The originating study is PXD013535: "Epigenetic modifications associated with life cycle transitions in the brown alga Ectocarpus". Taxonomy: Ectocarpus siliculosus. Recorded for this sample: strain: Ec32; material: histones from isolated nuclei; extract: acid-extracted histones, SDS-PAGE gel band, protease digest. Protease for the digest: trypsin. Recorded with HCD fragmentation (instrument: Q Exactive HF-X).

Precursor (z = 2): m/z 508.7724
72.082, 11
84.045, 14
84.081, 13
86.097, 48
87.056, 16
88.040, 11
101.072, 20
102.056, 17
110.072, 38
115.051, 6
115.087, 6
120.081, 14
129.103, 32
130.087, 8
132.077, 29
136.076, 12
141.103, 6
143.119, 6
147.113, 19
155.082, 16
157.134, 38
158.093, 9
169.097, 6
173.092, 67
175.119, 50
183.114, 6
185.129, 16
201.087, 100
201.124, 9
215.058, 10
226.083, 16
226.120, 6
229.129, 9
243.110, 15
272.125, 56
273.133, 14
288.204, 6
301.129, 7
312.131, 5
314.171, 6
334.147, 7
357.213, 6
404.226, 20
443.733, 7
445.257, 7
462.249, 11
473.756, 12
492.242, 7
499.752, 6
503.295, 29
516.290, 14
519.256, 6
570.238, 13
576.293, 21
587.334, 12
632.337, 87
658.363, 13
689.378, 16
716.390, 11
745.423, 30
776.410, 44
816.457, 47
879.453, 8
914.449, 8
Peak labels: 175.12 y1+ | 404.23 y3+ | 503.30 y4+ | 632.34 y5+ | 745.42 y6+ | 816.46 y7+ | 201.09 b2+ | 272.13 b3+ | 158.09 y1-NH3+ | 173.09 a2+ | 157.13 AI-CO internal | 183.11 VT-H2O internal | 185.13 AI internal | 201.12 VT internal | 314.17 EAI internal | 72.08 immonium V | 84.05 immonium E-H2O | 86.10 immonium L/I | 101.07 immonium Q | 102.06 immonium E
Matches: {"AEAIEVTQR": "almost certain, 99%"}
Modified residues: none
Calculated monoisotopic mass: 1015.5298 Da
Explained intensity: 55%
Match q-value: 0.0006
Organism: Ectocarpus siliculosus
Stretches of unproven order: A1-E2, T7-Q8